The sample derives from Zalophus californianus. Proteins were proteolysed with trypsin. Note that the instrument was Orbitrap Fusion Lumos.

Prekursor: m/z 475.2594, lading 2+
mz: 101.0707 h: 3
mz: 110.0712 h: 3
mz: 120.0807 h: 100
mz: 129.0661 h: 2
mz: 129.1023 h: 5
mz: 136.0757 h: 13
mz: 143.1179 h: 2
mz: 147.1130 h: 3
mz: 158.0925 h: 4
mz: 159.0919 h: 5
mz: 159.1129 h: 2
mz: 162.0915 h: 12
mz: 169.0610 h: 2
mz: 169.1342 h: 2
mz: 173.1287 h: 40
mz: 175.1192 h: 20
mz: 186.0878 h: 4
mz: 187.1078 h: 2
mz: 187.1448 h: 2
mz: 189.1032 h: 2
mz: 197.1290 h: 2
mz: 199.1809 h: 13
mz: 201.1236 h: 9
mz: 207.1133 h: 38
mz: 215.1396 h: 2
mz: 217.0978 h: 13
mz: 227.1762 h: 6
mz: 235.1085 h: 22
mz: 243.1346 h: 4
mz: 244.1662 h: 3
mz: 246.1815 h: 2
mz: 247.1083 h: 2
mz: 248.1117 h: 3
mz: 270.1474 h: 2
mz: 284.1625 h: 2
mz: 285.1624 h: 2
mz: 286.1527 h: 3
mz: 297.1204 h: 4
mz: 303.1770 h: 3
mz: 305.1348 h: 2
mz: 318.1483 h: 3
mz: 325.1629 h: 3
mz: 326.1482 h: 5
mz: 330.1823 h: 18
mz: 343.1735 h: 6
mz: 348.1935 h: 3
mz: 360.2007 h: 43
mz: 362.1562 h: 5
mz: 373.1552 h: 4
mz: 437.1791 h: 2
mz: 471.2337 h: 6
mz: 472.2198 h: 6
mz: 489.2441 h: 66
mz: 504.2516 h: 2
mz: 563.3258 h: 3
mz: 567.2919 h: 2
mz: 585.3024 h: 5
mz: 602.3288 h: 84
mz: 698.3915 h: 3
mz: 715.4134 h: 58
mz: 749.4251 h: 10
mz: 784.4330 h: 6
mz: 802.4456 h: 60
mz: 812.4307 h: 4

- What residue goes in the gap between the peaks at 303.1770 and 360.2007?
  That is a gap of 57.0237, so it matches glycine (G) (residue mass 57.0215).

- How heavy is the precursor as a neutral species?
  A neutral mass of 948.504 Da follows from (m/z − 1.00728) × 2.

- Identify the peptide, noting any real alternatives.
  FSLLEGQR
Match confidence: 99%

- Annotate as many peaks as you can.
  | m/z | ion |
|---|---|
| 101.0707 | imm Q |
| 120.0807 | imm F |
| 158.0925 | y1-NH3 |
| 173.1287 | internal SL-CO |
| 175.1192 | y1 |
| 186.0878 | internal GQ |
| 199.1809 | internal LL-CO |
| 201.1236 | internal SL |
| 207.1133 | a2 |
| 215.1396 | internal LE-CO |
| 217.0978 | b2-H2O |
| 227.1762 | internal LL |
| 235.1085 | b2 |
| 243.1346 | internal LE |
| 286.1527 | y2-NH3 |
| 303.1770 | y2 |
| 330.1823 | b3-H2O |
| 343.1735 | y3-NH3 |
| 348.1935 | b3 |
| 360.2007 | y3 |
| 471.2337 | y4-H2O |
| 472.2198 | y4-NH3 |
| 489.2441 | y4 |
| 585.3024 | y5-NH3 |
| 602.3288 | y5 |
| 698.3915 | y6-NH3 |
| 715.4134 | y6 |
| 784.4330 | y7-H2O |
| 802.4456 | y7 |

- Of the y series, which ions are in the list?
  y1, y2, y3, y4, y5, y6 and y7.